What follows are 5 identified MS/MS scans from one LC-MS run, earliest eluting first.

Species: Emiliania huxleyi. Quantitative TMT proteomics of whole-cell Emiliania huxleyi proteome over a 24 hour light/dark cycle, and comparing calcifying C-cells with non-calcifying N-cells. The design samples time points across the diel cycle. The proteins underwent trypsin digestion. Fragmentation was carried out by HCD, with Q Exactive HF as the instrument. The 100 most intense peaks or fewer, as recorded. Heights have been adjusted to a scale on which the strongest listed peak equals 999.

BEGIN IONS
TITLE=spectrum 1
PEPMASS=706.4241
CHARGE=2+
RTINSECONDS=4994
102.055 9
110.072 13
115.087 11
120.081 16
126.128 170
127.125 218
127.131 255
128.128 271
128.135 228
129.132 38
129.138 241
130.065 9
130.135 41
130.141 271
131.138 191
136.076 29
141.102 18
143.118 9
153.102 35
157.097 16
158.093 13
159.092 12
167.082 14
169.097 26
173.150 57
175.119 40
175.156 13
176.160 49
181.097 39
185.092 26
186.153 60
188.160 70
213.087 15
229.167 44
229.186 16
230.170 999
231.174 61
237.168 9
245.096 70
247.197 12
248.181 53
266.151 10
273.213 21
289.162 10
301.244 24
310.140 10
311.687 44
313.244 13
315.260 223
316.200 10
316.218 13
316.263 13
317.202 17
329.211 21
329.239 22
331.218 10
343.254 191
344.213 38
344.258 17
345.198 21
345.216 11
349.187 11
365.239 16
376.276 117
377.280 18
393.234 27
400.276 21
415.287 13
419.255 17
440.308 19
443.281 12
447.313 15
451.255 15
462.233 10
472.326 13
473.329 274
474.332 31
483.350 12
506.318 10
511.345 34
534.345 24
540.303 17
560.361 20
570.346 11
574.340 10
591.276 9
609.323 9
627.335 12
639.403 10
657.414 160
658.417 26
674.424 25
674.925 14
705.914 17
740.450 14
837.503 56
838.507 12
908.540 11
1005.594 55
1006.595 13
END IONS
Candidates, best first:
1. (tmt)-IPAPM(ox)PSPK(tmt)	0.99
Modifications: a TMT 6/10/11-plex tag on the N-terminus, oxidation on M5 and a TMT 6/10/11-plex tag on K9; Calculated monoisotopic mass: 1410.8311 Da; Matched intensity: 77%; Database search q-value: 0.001
Matched peaks:
ion	m/z
y1	376.276
y2	473.329
y3	560.361
y4	657.414
y4++	329.211
y6++	451.255
b1	343.254
b2	440.308
b3	511.345
y4-H2O	639.403
y5-CH4SO	740.450
y6-CH4SO	837.503
y6-CH4SO++	419.255
y7-CH4SO	908.540
y8-CH4SO	1005.594
a1	315.260
a3	483.350
precursor-CH4SO++	674.424
int(PAP)	266.151
tag ion	230.170
reporter ion	126.128
reporter ion	127.125
reporter ion	127.131
reporter ion	128.128
reporter ion	128.135
reporter ion	129.132
reporter ion	129.138
reporter ion	130.135
reporter ion	130.141
reporter ion	131.138
tag ion M+1	231.174
a1 M+1	316.263
b1 M+1	344.258
y1 M+1	377.280
y2 M+1	474.332
y4 M+1	658.417
precursor-CH4SO++ M+1	674.925
y6-CH4SO M+1	838.507
y8-CH4SO M+1	1006.595

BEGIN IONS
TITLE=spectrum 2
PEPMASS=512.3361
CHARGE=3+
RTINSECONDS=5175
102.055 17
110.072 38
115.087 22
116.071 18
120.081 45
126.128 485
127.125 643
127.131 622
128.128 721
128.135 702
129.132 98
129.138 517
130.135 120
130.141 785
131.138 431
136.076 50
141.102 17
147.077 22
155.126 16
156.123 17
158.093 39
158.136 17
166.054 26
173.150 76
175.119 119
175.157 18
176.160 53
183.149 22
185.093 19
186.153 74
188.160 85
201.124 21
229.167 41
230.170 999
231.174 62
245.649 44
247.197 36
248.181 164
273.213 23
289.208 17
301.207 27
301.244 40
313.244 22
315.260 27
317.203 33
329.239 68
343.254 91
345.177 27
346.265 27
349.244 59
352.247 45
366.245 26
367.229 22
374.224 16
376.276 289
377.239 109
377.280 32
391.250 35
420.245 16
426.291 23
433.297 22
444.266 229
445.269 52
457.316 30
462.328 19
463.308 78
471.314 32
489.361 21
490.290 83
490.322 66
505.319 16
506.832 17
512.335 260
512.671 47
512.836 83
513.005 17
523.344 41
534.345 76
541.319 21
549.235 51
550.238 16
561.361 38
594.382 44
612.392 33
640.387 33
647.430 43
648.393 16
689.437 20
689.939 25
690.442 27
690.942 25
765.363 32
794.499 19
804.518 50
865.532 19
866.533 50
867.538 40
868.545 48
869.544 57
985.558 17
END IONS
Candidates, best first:
1. (tmt)-SGK(tmt)PLAFK(tmt)	0.90
Modifications: a TMT 6/10/11-plex tag on the N-terminus, a TMT 6/10/11-plex tag on K3 and a TMT 6/10/11-plex tag on K8; Calculated monoisotopic mass: 1533.9851 Da; Matched intensity: 70%; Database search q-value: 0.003
Matched peaks:
ion	m/z
y1	376.276
y2	523.344
y3	594.382
y5	804.518
b1	317.203
b2	374.224
b3++	366.245
b5++	471.314
b6++	506.832
y4-NH3	690.442
a1	289.208
precursor+++	512.335
immonium F	120.081
tag ion	230.170
reporter ion	126.128
reporter ion	127.125
reporter ion	127.131
reporter ion	128.128
reporter ion	128.135
reporter ion	129.132
reporter ion	129.138
reporter ion	130.135
reporter ion	130.141
reporter ion	131.138
tag ion M+1	231.174
y1 M+1	377.280
precursor+++ M+1	512.671
precursor+++ M+2	513.005

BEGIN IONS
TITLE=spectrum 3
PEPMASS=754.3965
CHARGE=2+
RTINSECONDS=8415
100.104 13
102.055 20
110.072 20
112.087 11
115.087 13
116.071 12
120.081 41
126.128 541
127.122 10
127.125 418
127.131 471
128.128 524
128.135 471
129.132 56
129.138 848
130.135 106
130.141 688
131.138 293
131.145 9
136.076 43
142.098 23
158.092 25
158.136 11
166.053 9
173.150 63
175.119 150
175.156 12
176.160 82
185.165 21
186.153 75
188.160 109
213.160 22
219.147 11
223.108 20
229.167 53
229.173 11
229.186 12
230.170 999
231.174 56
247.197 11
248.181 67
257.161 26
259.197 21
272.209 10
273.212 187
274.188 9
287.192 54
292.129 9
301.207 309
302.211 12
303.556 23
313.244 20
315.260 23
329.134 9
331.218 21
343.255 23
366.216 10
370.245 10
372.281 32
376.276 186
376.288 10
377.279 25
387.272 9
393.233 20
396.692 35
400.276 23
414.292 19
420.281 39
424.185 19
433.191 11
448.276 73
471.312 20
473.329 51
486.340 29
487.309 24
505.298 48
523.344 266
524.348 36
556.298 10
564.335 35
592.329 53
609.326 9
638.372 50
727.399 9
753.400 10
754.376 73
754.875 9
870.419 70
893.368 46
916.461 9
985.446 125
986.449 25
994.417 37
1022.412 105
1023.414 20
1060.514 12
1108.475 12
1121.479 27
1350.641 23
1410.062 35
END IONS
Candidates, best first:
1. (tmt)-AFGSYDDFK(tmt)	0.99
Modifications: a TMT 6/10/11-plex tag on the N-terminus and a TMT 6/10/11-plex tag on K9; Calculated monoisotopic mass: 1506.7760 Da; Matched intensity: 79%; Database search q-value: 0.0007
Matched peaks:
ion	m/z
y1	376.276
y2	523.344
y3	638.372
y5	916.461
y7	1060.514
b1	301.207
b2	448.276
b3	505.298
b4	592.329
b6	870.419
b7	985.446
a1	273.212
a2	420.281
a4	564.335
int(FGS)	292.129
immonium F	120.081
immonium Y	136.076
tag ion	230.170
reporter ion	126.128
reporter ion	127.122
reporter ion	127.125
reporter ion	127.131
reporter ion	128.128
reporter ion	128.135
reporter ion	129.132
reporter ion	129.138
reporter ion	130.135
reporter ion	130.141
reporter ion	131.138
reporter ion	131.145
tag ion M+1	231.174
b1 M+1	302.211
y1 M+1	377.279
y2 M+1	524.348
b7 M+1	986.449

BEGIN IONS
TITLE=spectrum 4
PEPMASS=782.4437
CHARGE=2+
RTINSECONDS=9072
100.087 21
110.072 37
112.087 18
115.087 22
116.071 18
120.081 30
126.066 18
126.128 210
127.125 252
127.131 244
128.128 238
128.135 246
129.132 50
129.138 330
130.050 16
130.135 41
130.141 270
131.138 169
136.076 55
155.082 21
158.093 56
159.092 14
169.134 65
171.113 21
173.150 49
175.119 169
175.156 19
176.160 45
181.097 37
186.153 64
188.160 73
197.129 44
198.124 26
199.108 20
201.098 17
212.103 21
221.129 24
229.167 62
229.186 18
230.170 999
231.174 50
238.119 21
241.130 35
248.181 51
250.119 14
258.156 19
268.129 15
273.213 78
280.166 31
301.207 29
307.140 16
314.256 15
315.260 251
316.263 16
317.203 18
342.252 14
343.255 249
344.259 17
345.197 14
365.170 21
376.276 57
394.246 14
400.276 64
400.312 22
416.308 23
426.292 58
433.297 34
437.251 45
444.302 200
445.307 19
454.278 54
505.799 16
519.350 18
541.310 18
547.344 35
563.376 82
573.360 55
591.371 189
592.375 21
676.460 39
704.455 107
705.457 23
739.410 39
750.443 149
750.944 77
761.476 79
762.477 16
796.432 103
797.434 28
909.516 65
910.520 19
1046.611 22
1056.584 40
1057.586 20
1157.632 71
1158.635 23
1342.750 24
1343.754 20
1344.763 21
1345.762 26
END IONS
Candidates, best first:
1. (tmt)-ITFIGPTSPVM(ox)R	0.99
Modifications: a TMT 6/10/11-plex tag on the N-terminus and oxidation on M11; Calculated monoisotopic mass: 1562.8693 Da; Matched intensity: 78%; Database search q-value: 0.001; Protein: Acetyl-CoA carboxylase (EHUX00137_LOCUS42096, A0A7S3X210)
Matched peaks:
ion	m/z
y1	175.119
b1	343.255
b2	444.302
b3	591.371
b4	704.455
b5	761.476
b8	1046.611
y1-NH3	158.093
y2-CH4SO	258.156
y4-CH4SO	454.278
y5-CH4SO	541.310
y7-CH4SO	739.410
y8-CH4SO	796.432
y9-CH4SO	909.516
y10-CH4SO	1056.584
y11-CH4SO	1157.632
b2-H2O	426.292
b3-H2O	573.360
a1	315.260
a2	416.308
a3	563.376
a4	676.460
precursor-CH4SO++	750.443
immonium R-NH3	112.087
immonium F	120.081
tag ion	230.170
reporter ion	126.128
reporter ion	127.125
reporter ion	127.131
reporter ion	128.128
reporter ion	128.135
reporter ion	129.132
reporter ion	129.138
reporter ion	130.135
reporter ion	130.141
reporter ion	131.138
tag ion M+1	231.174
a1 M+1	316.263
b1 M+1	344.259
b2 M+1	445.307
b3 M+1	592.375
b4 M+1	705.457
precursor-CH4SO++ M+1	750.944
b5 M+1	762.477
y8-CH4SO M+1	797.434
y9-CH4SO M+1	910.520
y10-CH4SO M+1	1057.586
y11-CH4SO M+1	1158.635

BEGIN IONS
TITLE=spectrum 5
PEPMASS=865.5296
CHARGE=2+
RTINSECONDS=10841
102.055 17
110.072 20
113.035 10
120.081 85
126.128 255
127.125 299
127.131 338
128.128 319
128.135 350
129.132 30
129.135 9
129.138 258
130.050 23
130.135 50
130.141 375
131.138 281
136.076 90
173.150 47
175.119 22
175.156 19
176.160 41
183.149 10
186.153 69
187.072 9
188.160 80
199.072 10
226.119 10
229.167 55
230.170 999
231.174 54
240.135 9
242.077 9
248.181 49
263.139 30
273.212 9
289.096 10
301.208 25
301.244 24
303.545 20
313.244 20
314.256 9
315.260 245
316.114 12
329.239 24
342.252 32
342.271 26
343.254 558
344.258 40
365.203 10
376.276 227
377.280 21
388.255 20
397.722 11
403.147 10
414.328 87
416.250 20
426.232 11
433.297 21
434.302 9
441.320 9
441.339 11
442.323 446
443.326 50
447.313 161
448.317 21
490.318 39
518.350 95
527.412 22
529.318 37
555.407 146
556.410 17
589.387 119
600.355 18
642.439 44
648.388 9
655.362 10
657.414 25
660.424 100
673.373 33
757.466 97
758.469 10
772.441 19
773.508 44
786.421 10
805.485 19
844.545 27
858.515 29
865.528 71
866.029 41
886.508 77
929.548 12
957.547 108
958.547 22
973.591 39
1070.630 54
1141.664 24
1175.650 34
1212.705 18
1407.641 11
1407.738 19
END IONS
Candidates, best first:
1. (tmt)-LVISDEALAAAAK(tmt)	0.99
Modifications: a TMT 6/10/11-plex tag on the N-terminus and a TMT 6/10/11-plex tag on K13; Calculated monoisotopic mass: 1729.0391 Da; Matched intensity: 84%; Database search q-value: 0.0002
Matched peaks:
ion	m/z
y1	376.276
y2	447.313
y3	518.350
y4	589.387
y5	660.424
y6	773.508
y7	844.545
y8	973.591
y10	1175.650
b1	343.254
b2	442.323
b3	555.407
b4	642.439
b5	757.466
b6	886.508
b7	957.547
b8	1070.630
b9	1141.664
b10	1212.705
a1	315.260
a2	414.328
a3	527.412
a6	858.515
a7	929.548
precursor++	865.528
int(DEA)	316.114
int(SDEA)	403.147
immonium E	102.055
tag ion	230.170
reporter ion	126.128
reporter ion	127.125
reporter ion	127.131
reporter ion	128.128
reporter ion	128.135
reporter ion	129.132
reporter ion	129.135
reporter ion	129.138
reporter ion	130.135
reporter ion	130.141
reporter ion	131.138
tag ion M+1	231.174
b1 M+1	344.258
y1 M+1	377.280
b2 M+1	443.326
y2 M+1	448.317
b3 M+1	556.410
b5 M+1	758.469
precursor++ M+1	866.029
b7 M+1	958.547